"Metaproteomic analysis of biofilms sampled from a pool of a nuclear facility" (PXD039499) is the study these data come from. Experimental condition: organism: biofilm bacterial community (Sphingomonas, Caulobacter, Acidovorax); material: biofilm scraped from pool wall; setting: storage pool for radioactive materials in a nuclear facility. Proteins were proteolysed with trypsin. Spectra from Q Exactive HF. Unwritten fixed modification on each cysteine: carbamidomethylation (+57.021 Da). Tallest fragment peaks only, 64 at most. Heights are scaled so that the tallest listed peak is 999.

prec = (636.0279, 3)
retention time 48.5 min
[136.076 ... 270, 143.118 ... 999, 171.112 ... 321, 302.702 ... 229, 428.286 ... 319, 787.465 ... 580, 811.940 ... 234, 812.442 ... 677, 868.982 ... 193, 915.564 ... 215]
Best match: GLLGSETYAVKPVYPLAK
Probability: 0.90
Chemical formula: C90H144N20O25; Intensity explained: 73%; Precursor neutral mass: 1905.062 Da; Stretches of unproven order: G1-L2, G4-V10, P12-Y14, P15-K18
Fragment ions:
  136.08 imm Y
  143.12 a2
  171.11 b2
  428.29 y4
  787.47 y7
  811.94 y15++
  915.56 y8